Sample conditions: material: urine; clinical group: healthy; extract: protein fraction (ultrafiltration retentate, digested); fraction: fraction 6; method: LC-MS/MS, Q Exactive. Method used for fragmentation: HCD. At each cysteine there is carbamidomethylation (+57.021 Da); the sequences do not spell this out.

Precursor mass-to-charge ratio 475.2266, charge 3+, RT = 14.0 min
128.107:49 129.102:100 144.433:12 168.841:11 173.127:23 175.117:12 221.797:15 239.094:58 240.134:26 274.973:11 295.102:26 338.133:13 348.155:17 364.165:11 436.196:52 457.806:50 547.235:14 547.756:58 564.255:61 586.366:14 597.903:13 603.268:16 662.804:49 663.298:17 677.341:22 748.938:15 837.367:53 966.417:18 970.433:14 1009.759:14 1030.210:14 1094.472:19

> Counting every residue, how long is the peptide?
11 residues in total.

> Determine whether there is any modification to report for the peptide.
Nope.

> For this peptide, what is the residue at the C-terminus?
Arginine [R].

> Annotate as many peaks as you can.
175.117 = y1 +R, 436.196 = y3 +TC, 564.255 = y4 +Q, 677.341 = y5 +L, 837.367 = y6 +C, 966.417 = y7 +E, 547.756 = y8^2 +K, 662.804 = y10^2 +TE, 547.235 = y4-17, 603.268 = y9-18^2, 173.127 = a2

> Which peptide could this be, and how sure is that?
1) VTEKECLQTCR (99%)

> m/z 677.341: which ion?
mz=677.341; ion=y5; description=the last 5 residues (LQTCR), charge 1+

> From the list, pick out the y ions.
y1, y3, y4, y5, y6, y7, y8 and y10.

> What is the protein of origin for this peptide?
Protein AMBP (AMBP, P02760), residues 272 to 282.

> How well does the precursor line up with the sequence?
The computed m/z is 475.2271; the error is therefore -1.1 ppm.